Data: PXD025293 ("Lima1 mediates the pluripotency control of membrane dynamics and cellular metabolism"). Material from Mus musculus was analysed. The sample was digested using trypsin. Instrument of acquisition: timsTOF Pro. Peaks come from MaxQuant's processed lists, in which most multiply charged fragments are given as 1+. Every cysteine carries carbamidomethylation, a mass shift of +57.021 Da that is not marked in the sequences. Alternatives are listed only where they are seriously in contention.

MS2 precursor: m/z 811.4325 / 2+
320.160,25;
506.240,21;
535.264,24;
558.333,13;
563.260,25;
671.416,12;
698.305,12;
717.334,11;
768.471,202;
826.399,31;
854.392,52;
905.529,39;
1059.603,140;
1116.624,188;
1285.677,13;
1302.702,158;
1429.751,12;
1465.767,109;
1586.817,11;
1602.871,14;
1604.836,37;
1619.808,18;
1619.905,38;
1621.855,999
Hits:
- GVYWGPGHPLNVGIR (0.99)
Modifications: none | Precursor error: -1.3 ppm | Share of listed intensity explained: 94% | Backbone bonds with an ion: 8 of 14 | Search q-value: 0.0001 | Protein: Ribonuclease H1 (Rnaseh1, O70338) | Location: 160-174 | Precursor neutral mass: 1620.850 Da | Peptide ends: one end was not made by the enzyme | Order not fixed by the main ion series: G1-V2, P6-G7, N11-R15
Fragment matches: 1621.86 (precursor); 768.47 (y7); 1116.62 (y11); 1302.70 (y12); 1059.60 (y10); 1465.77 (y13); 854.39 (b8); 905.53 (y8); 826.40 (a8); 563.26 (b5); 320.16 (b3); 535.26 (a5); 506.24 (b4); 1285.68 (y12-17); 558.33 (y5); 671.42 (y6); 717.33 (b7)